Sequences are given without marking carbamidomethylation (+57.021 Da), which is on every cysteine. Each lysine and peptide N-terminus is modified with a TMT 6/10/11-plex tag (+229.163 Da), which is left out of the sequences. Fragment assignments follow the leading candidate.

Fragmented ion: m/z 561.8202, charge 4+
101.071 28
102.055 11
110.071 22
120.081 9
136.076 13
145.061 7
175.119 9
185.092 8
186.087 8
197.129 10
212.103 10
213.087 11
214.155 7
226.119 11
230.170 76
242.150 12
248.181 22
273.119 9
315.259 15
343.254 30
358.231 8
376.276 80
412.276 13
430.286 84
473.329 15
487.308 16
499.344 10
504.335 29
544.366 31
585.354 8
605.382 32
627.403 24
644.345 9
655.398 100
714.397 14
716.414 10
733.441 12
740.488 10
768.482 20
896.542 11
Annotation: 376.276 (y1 +K); 504.335 (y2 +Q); 605.382 (y3 +T); 733.441 (y4 +Q); 343.254 (b1 +I); 430.286 (b2 +S); 655.398 (b4 +PQ); 768.482 (b5 +I); 896.542 (b6 +Q); 487.308 (y2-NH3); 716.414 (y4-NH3); 412.276 (b2-H2O); 315.259 (a1); 499.344 (a3); 627.403 (a4); 740.488 (a5); 145.061 (internal SG); 185.092 (internal SP); 186.087 (internal GQ); 214.155 (internal QI-CO); 226.119 (internal PQ); 242.150 (internal QI); 273.119 (internal SGQ); 101.071 (imm Q); 102.055 (imm E); 230.170 (intact tag)
Peptide: ISPQIQLSGQTEQTQK 0.99
Modifications: only the fixed ones
Elemental formula: C91[13C]8H168N24[15N]2O32
Theoretical neutral mass: 2243.2527 Da
Mass error: -0.5 ppm
Share of listed intensity explained: 78%
Bonds covered: 9 of 15
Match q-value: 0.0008
Organism: Homo sapiens
Measured neutral mass: 2243.252 Da
Order taken from the database: P3-Q4, L7-E12

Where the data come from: Source organism: Homo sapiens. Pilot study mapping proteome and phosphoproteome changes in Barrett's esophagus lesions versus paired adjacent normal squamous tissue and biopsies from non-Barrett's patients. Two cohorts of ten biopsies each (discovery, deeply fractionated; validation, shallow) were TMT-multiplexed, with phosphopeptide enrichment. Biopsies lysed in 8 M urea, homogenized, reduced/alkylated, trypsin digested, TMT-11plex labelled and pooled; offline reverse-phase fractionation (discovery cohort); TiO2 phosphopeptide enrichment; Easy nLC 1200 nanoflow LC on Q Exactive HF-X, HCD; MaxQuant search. Conditions of this sample: material: esophageal biopsy; multiplexed: Barrett's esophagus, paired adjacent normal and non-Barrett's control biopsies. enzyme=trypsin. Source instrument: Q Exactive HF-X. Where isotope peaks gave a fragment's charge, it was converted to its singly charged m/z.